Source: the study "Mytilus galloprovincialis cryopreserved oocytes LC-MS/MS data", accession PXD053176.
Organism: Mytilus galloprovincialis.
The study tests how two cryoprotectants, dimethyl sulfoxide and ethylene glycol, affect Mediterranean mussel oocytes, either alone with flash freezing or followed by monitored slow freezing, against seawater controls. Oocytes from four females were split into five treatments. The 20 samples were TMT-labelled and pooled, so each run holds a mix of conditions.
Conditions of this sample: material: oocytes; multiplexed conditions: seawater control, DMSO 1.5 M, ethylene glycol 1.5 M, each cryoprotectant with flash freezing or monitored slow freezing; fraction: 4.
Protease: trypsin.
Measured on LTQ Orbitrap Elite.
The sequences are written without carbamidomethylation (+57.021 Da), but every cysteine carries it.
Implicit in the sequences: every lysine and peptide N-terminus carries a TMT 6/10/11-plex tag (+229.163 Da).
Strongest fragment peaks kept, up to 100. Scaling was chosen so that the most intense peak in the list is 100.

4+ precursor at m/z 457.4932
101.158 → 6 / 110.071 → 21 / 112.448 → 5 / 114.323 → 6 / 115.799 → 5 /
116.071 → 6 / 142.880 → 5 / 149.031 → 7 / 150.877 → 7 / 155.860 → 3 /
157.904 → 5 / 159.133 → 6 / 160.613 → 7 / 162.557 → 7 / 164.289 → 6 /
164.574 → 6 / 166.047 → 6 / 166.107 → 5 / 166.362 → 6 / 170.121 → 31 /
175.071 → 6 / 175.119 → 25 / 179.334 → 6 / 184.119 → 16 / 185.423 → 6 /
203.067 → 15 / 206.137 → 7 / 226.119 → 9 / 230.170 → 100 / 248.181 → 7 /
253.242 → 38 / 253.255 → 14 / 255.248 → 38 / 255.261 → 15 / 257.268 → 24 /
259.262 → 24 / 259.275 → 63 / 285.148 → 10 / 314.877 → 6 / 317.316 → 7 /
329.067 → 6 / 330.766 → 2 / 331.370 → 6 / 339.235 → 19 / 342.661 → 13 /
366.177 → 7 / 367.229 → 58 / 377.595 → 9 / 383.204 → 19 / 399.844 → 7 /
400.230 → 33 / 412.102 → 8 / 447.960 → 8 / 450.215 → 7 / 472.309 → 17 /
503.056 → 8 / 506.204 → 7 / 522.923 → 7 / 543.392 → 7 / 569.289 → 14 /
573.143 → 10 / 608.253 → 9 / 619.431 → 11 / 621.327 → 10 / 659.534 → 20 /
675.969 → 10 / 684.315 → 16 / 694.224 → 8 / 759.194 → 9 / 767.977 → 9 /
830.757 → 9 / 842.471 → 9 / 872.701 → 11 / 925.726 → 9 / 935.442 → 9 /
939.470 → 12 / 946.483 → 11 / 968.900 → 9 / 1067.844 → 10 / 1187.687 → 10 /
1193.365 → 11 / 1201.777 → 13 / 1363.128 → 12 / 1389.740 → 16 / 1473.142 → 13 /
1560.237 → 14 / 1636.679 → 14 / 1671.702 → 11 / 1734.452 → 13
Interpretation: HSDDSGQNKPQR 0.90
PTMs: only the fixed ones
Chemical formula: C69[13C]8H125N23[15N]2O26
Mass error: +0.0 ppm
Bonds covered: 5 of 11
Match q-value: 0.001
Protein match: Succinate dehydrogenase assembly factor 4, mitochondrial (MGAL_10B002024, A0A8B6H3P9)
Stretches of unproven order: S2-D3, S5-K9, P10-Q11
Identified fragments: Imm-H (110.071) | y1 (175.119) | b1 2+ (184.119) | intact tag (230.170) | b3 2+ (285.148) | a1 (339.235) | b4 2+ (342.661) | b1 (367.229) | y3-NH3 (383.204) | y3 (400.230) | b3 (569.289) | y9-NH3 2+ (621.327) | b4 (684.315)